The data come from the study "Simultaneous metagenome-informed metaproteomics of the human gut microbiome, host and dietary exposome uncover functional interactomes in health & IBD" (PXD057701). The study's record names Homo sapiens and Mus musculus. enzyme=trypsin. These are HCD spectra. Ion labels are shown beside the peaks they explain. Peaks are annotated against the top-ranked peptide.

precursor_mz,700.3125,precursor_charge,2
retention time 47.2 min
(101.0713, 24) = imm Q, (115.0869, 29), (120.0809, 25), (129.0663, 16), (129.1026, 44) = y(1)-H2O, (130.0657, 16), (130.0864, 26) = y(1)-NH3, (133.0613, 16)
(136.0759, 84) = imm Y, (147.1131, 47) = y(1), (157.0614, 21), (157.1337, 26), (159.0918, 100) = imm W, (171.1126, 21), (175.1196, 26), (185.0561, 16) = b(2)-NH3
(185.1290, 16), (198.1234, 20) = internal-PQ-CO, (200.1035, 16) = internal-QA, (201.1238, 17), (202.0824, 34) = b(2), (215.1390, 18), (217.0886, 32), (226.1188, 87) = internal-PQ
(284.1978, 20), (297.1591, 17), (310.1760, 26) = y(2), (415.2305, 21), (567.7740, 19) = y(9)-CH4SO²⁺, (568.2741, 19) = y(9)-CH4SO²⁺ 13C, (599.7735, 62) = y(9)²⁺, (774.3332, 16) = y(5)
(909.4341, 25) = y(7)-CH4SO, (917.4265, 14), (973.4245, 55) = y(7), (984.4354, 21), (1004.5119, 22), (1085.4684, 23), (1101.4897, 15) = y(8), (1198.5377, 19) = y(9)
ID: SNPQAQM[Oxidation]MWYK
Match confidence: low, 55%
Close rivals: SNPQAQMM[Oxidation]WYK (low, 45%)
The site of the modification is ambiguous.
Protein: Transmembrane and immunoglobulin domain-containing protein 1 (Tmigd1, Q9D7L8); Location: 146-156